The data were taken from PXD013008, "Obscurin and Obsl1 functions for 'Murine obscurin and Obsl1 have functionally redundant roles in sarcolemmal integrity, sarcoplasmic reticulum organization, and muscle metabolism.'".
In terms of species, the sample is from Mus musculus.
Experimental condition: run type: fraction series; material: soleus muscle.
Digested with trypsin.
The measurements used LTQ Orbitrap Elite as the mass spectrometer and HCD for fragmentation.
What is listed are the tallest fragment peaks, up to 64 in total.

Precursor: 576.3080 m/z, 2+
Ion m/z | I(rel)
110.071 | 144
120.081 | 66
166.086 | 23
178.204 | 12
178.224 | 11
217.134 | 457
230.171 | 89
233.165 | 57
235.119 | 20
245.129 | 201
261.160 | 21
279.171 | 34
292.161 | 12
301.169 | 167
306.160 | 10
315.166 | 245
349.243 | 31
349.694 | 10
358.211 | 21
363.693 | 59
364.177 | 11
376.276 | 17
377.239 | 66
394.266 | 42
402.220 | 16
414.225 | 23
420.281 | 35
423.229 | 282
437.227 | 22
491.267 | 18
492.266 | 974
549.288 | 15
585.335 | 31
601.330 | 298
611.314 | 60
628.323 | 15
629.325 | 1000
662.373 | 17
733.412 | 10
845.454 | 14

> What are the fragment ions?
166.09 (y1); 279.17 (y2); 377.24 (b1); 492.27 (b2); 629.33 (b3); 363.69 (b4^2+); 437.23 (b5^2+); 261.16 (y2-18); 611.31 (b3-18); 349.24 (a1); 601.33 (a3); 217.13 (int(PF-28)); 235.12 (int(HP)); 245.13 (int(PF)); 358.21 (int(PFL)); 110.07 (immonium H); 120.08 (immonium F); 230.17 (cleaved tag)

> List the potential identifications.
[TMT6plex]-FDHPFLF (99%)

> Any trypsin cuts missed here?
No missed cleavages.

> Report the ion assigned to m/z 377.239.
The ion b1 accounts for m/z 377.239: the first residue (F), charge 1+.

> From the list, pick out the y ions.
y1 and y2.

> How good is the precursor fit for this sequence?
m/z calculated: 576.3080. Resulting error: 0.0 ppm.